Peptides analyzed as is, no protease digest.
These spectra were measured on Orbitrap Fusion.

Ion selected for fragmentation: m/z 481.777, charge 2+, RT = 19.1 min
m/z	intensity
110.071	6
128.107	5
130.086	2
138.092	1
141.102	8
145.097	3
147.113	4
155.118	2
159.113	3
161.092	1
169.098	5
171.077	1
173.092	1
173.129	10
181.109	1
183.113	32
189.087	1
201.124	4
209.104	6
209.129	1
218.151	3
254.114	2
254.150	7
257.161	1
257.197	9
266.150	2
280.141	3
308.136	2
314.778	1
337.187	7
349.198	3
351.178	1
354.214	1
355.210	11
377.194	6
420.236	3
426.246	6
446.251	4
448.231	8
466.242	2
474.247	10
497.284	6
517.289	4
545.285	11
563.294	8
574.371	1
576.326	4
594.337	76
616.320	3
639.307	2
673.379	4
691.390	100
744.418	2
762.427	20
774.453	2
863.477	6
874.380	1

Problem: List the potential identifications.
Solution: VTAPPAAHAK (0.99)

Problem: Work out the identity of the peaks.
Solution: 110.071 immonium H, 130.086 y1-NH3, 141.102 int. AP-CO, 145.097 int. TA-CO, 147.113 y1, 169.098 int. AP, 173.092 int. TA, 173.129 a2, 181.109 int. AH-CO, 183.113 b2-H2O, 201.124 b2, 209.104 int. AH, 218.151 y2, 254.150 b3-H2O, 266.150 int. APP, 280.141 int. AAH, 337.187 int. APPA, 351.178 int. AAHA, 355.210 y3, 377.194 int. PAAH, 426.246 y4, 448.231 int. PAAHA, 474.247 int. PPAAH, 497.284 y5, 545.285 int. PPAAHA, 594.337 y6, 691.390 y7, 762.427 y8, 863.477 y9

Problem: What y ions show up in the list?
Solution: y1, y2, y3, y4, y5, y6, y7, y8 and y9.

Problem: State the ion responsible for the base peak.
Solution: You are looking at y7 at m/z 691.390, which corresponds to the last 7 residues (PPAAHAK), charge 1+.